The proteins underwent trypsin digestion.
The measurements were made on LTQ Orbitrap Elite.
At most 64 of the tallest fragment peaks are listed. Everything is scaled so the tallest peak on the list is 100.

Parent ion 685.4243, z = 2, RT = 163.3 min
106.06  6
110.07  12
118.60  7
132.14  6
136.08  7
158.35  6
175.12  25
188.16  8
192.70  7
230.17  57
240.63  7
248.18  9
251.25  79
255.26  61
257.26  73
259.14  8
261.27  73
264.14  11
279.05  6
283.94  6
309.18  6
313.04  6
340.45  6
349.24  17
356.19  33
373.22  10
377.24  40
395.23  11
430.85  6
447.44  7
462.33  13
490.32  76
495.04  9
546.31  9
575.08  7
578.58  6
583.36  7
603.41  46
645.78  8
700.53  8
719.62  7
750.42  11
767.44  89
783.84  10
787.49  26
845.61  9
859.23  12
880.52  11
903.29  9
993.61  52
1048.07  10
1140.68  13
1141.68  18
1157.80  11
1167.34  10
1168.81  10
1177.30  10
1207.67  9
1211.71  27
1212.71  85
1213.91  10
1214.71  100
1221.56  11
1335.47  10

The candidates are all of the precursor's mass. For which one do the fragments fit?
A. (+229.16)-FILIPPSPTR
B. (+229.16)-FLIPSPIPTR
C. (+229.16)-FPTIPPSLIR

Answer: B
Totals of matched b and y ions: 8 for A, 10 for B and 3 for C.

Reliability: confident, 99%
Identified fragments: 175.12 is y1, 230.17 is cleaved tag, 259.14 is y2-17, 349.24 is a1, 356.19 is y3-17, 373.22 is y3, 377.24 is b1, 395.23 is internal IPSP, 462.33 is a2, 490.32 is b2, 583.36 is y5, 603.41 is b3, 750.42 is y7-17, 767.44 is y7, 787.49 is b5, 880.52 is y8, 993.61 is y9